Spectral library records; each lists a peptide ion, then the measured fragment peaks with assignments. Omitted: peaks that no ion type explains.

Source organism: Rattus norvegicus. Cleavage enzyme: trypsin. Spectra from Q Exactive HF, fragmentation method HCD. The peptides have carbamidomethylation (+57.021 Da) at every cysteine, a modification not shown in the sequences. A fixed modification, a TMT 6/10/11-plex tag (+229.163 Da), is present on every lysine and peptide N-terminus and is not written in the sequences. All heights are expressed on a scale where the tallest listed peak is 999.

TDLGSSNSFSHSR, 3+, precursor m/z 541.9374
110.072 999 imm H
112.087 154 imm R-NH3
120.081 461 imm F
158.093 86 y1-NH3
175.119 680 y1
200.110 103 y3(2+)
202.082 142 SN internal
225.100 79 SH internal
230.171 793 intact tag
243.626 85 y4(2+)
262.152 218 y2
317.162 53 y5(2+)
331.219 187 b1
351.672 73 y6-H2O(2+)
360.676 83 y6(2+)
399.211 239 y3
409.185 64 y7-NH3(2+)
446.246 742 b2
461.210 57 y8(2+)
486.243 852 y4
536.265 118 precursor-NH3(3+)
559.333 284 b3
616.354 748 b4
633.311 451 y5
675.385 147 a5
685.368 218 b5-H2O
703.390 377 b5
720.343 472 y6
762.422 132 a6
772.407 130 b6-H2O
790.410 244 b6
817.360 70 y7-NH3
834.392 253 y7
904.446 150 b7
973.483 55 b8-H2O
Conf.: almost certain

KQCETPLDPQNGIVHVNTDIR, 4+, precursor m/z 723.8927
101.072 27 imm Q
110.072 180 imm H
175.119 98 y1
226.119 69 PQ internal
230.171 153 intact tag
237.136 51 VH internal
271.177 24 y2-NH3
288.203 772 y2
326.171 44 PLD internal
340.161 53 PQN internal
397.183 48 PQNG internal
427.729 102 y7(2+)
477.262 58 y8(2+)
502.786 65 b4(2+)
510.271 22 PQNGI internal
553.309 179 b5(2+)
618.320 108 y5
658.382 143 b7(2+)
706.886 30 b8-H2O(2+)
715.892 999 b8(2+)
719.392 81 precursor-H2O(4+)
719.637 41 precursor-NH3(4+)
726.061 43 b15(3+)
731.891 117 y13(2+)
759.080 24 b16(3+)
759.408 39 b16(3+) isotope
828.445 82 b10(2+)
837.435 22 y7-NH3
854.450 251 y7
869.128 126 b19(3+)
885.472 35 b11(2+)
913.985 134 b12(2+)
953.517 190 y8
962.018 23 b13-NH3(2+)
970.517 65 b13(2+)
1020.057 54 b14(2+)
1066.607 25 y9
1105.602 33 b5
1123.628 35 y10
1237.664 53 y11
1430.771 66 b8
Conf.: almost certain

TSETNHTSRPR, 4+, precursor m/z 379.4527
102.056 555 imm E
110.072 999 imm H
112.087 221 imm R-NH3
157.109 80 y1-H2O
158.094 43 y1-NH3
175.119 458 y1
230.170 295 intact tag
251.809 106 y6(3+)
252.109 82 NH internal
255.145 52 y2-NH3
258.157 71 y4(2+)
272.172 204 y2
289.825 52 y7(3+)
303.225 48 a1
308.681 348 y5(2+)
331.220 339 b1
368.204 152 y6-H2O(2+)
375.196 195 precursor-NH3(4+)
375.449 84 precursor-NH3(4+) isotope
377.209 363 y6(2+)
390.256 126 a2
400.239 227 b2-H2O
418.251 720 b2
425.227 54 y7-H2O(2+)
425.720 172 y7-NH3(2+)
434.232 374 y7(2+)
475.749 76 y8-H2O(2+)
476.244 205 y8-NH3(2+)
484.754 272 y8(2+)
498.281 73 y4-NH3
519.299 188 a3
540.275 50 y9-H2O(2+)
547.296 560 b3
599.329 110 y5-NH3
616.357 64 y5
630.335 68 b4-H2O
648.331 100 b4
744.370 47 b5-H2O
Conf.: almost certain